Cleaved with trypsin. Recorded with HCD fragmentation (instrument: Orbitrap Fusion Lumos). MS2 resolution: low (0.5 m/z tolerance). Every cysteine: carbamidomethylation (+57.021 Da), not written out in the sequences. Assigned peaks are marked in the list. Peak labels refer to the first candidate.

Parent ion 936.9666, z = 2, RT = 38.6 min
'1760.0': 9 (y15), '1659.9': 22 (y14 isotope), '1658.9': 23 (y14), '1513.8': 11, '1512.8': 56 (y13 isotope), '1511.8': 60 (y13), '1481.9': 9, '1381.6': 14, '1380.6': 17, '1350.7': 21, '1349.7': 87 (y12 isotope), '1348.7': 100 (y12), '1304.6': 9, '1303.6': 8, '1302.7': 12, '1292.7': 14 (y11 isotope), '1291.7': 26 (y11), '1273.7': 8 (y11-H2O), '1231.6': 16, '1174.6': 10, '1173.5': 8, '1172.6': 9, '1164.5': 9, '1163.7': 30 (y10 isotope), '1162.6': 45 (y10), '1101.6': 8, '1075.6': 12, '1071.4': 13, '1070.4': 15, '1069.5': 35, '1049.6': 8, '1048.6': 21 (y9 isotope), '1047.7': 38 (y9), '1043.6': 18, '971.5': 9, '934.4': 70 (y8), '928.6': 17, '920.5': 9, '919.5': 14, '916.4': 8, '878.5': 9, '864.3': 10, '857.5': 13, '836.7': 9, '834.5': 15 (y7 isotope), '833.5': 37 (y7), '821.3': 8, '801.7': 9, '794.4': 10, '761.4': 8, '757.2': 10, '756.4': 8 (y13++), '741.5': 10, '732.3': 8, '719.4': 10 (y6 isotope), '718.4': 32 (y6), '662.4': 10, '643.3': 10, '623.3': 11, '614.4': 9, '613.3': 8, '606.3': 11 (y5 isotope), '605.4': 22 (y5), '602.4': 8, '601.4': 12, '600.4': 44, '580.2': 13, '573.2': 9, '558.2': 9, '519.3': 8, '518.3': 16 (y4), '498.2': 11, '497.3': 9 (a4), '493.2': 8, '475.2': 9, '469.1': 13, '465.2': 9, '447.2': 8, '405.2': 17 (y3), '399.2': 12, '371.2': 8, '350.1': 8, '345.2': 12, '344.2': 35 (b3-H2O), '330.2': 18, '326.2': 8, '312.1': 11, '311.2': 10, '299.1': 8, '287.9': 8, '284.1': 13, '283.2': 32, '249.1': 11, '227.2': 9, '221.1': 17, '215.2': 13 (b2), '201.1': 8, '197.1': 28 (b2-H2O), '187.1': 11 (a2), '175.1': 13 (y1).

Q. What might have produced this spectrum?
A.
1) ITFYGEDITDLSITER (very high)

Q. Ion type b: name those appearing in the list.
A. b2.

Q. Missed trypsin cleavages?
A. The peptide contains none.

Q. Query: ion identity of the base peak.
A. m/z 1348.7 is identified as y12, representing the last 12 residues (GEDITDLSITER), charge 1+.